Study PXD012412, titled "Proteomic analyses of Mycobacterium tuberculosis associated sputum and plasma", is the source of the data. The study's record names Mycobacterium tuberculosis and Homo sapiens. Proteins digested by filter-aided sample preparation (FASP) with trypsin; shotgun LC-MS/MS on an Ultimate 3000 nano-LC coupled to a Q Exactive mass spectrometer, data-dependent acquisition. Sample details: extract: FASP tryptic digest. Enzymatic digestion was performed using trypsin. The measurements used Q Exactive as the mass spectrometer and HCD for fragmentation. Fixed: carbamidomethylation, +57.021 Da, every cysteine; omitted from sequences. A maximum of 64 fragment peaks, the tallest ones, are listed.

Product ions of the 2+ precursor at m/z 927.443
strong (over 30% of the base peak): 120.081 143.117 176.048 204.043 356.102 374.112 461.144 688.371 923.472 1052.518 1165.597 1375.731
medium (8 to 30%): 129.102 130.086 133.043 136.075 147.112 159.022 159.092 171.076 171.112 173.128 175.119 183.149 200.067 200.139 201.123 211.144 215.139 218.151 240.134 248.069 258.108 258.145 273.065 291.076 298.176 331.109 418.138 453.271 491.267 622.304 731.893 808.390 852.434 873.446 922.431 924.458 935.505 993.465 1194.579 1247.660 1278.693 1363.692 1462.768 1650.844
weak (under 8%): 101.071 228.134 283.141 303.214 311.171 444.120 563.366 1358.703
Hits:
  [Carbamyl]-CSTSPLLEACEFLRK (confidence 90%)
Modifications: carbamylation on the N-terminus | Explained intensity: 59% | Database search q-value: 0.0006 | Protein's organism: Homo sapiens | Neutral mass: 1852.871 Da | Order not shown by the fragments: C10-E11, F12-L13
Marked peaks: 147.11 [y1]; 303.21 [y2]; 563.37 [y4]; 852.43 [y6]; 923.47 [y7]; 1052.52 [y8]; 1165.60 [y9]; 1278.69 [y10]; 1375.73 [y11]; 688.37 [y11^2+]; 1462.77 [y12]; 731.89 [y12^2+]; 1650.84 [y14]; 204.04 [b1]; 291.08 [b2]; 129.10 [y1-H2O]; 130.09 [y1-NH3]; 1358.70 [y11-NH3]; 273.07 [b2-H2O]; 374.11 [b3-H2O]; 461.14 [b4-H2O]; 176.05 [a1]; 183.15 [int PL-CO]; 211.14 [int PL]; 298.18 [int SPL]; 453.27 [int PLLE]; 120.08 [F immonium]; 133.04 [C(cam) immonium]